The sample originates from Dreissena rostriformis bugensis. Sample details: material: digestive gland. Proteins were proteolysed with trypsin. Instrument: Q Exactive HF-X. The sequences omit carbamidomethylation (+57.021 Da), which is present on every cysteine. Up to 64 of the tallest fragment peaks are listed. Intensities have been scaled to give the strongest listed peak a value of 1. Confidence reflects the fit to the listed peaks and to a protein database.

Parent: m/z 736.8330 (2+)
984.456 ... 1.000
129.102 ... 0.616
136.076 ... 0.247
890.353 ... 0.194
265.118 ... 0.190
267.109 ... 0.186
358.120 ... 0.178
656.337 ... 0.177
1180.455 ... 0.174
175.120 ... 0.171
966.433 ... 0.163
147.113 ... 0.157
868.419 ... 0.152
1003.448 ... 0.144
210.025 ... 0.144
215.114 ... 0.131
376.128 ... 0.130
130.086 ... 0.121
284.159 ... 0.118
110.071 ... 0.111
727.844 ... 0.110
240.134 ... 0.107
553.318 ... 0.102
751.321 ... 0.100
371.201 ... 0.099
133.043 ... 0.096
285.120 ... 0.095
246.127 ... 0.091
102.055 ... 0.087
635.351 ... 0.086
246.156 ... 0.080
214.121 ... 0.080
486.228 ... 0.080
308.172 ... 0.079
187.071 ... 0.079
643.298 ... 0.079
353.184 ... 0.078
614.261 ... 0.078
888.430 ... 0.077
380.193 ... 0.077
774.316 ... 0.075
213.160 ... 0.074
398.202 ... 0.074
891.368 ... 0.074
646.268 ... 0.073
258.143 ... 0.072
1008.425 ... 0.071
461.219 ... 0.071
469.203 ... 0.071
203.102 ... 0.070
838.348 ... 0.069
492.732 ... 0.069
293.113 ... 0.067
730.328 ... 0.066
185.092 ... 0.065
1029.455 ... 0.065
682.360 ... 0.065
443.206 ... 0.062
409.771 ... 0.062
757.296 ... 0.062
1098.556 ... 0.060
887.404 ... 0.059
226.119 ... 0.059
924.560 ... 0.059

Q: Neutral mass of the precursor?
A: 1471.651 Da, found by subtracting 1.00728 from the m/z and multiplying the difference by 2.

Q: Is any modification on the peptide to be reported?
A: No, there is none to report.

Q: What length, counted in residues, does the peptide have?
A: A total of 13 residues.

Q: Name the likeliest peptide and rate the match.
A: {"GGTCIPIQCDHSK": "99%"}

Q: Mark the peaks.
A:
110.071 → imm H
129.102 → y1-H2O
130.086 → y1-NH3
133.043 → imm C(cam)
147.113 → y1
358.120 → b4-H2O
371.201 → y3
376.128 → b4
469.203 → y4-NH3
486.228 → y4
492.732 → y8²⁺
614.261 → int(PIQCD)
751.321 → int(PIQCDH)
757.296 → y6-NH3
774.316 → y6
887.404 → y7
984.456 → y8

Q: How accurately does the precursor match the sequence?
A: That is an error of -2.3 ppm, since the calculated m/z is 736.8347.

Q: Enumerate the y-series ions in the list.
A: y1, y3, y4, y6, y7 and y8.

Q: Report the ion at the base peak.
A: The signal at m/z 984.456 corresponds to y8, namely the last 8 residues (PIQCDHSK), charge 1+.

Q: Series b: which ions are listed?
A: b4.